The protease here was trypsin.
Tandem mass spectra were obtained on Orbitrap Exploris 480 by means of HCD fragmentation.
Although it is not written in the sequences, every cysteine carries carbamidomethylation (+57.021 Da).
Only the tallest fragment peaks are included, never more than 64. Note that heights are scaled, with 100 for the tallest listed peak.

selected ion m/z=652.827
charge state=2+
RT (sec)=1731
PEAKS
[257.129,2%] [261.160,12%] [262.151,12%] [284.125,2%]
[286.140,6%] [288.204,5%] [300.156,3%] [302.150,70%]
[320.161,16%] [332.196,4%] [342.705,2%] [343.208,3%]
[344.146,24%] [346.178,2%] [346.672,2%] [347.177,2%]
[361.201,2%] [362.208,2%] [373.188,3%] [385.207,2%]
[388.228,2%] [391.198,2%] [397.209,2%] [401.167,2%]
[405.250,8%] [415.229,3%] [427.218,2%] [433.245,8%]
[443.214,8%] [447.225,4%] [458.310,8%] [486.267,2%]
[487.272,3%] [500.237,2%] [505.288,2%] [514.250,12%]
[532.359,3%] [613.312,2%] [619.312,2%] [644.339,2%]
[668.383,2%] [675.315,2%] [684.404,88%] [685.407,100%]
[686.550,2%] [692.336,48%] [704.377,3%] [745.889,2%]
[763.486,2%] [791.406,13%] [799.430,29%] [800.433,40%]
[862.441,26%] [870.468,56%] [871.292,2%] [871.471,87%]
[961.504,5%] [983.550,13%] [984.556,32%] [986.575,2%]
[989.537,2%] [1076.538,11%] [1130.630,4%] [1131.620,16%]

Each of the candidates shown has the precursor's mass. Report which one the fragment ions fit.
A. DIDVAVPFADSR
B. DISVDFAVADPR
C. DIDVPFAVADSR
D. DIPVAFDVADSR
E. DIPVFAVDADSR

Selected: A, DIDVAVPFADSR.

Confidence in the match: high
Fragment assignments: 262.151 = y2; 344.146 = b3; 346.672 = y6++; 443.214 = b4; 514.250 = b5; 675.315 = y6-NH3; 692.336 = y6; 791.406 = y7; 862.441 = y8; 961.504 = y9; 1076.538 = y10
Likely co-fragmented peptide: ATFIADPEGIIR, charge 2, m/z 651.86; its peaks: 288.204 = y2; 320.161 = b3; 433.245 = b4; 458.310 = y4; 619.312 = b6; 684.404 = y6; 799.430 = y7; 870.468 = y8; 983.550 = y9